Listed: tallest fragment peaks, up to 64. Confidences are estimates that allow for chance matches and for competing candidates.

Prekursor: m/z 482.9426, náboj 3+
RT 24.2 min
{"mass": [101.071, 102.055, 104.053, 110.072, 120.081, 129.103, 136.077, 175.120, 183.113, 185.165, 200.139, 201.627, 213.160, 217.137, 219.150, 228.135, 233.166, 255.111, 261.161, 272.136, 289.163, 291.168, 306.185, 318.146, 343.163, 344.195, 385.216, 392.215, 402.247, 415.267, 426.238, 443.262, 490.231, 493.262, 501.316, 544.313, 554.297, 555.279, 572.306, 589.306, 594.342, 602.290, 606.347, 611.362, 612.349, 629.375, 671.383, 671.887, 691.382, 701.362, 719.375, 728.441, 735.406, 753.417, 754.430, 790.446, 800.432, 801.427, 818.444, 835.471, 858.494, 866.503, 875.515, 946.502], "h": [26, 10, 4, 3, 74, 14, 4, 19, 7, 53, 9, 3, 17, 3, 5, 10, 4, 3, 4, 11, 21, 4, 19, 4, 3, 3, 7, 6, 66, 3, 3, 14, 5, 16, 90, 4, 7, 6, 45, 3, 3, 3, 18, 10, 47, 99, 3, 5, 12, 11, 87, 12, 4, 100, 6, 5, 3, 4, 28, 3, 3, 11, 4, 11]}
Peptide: KTNVEFVQVLNR
Estimated confidence: very strong, 99%
PTMs: none
Chemical formula: C64H107N19O19
Theoretical neutral mass: 1445.7991 Da
Precursor error: +4.8 ppm
Intensity explained: 75%
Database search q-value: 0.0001
Protein: Diaminopimelate epimerase (dapF, A0A1M6BQT5)
Location: 194-205
Observed mass: 1445.806 Da
Order not fixed by the main ion series: K1-N3
Marked peaks: y1 at 175.120, y2 at 289.163, y3 at 402.247, y3++ at 201.627, y4 at 501.316, y5 at 629.375, y6 at 728.441, y7 at 875.515, b3 at 344.195, b4 at 443.262, b5 at 572.306, b6 at 719.375, b7 at 818.444, b8 at 946.502, y2-NH3 at 272.136, y3-NH3 at 385.216, y5-NH3 at 612.349, y7-NH3 at 858.494, b4-NH3 at 426.238, b5-H2O at 554.297, b5-NH3 at 555.279, b6-H2O at 701.362, b7-H2O at 800.432, a4 at 415.267, a5 at 544.313, a6 at 691.382, a7 at 790.446, internal-VL-CO at 185.165, internal-VQ-CO at 200.139, internal-VL at 213.160, internal-VQ at 228.135, internal-NVE at 343.163, internal-NVEF at 490.231, immonium Q at 101.071, immonium E at 102.055, immonium F at 120.081

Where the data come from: Biological source: Desulfofundulus sp. TPOSR. Sample details: strain: TPOSR (DSM 110707); genome: GCF_011393055.1; material: cells; treatment: lactate (20 mM) as electron donor; time: mid-exponential phase. Digest: trypsin. The fragmentation method was HCD, and the measurements were made on Orbitrap Exploris 480.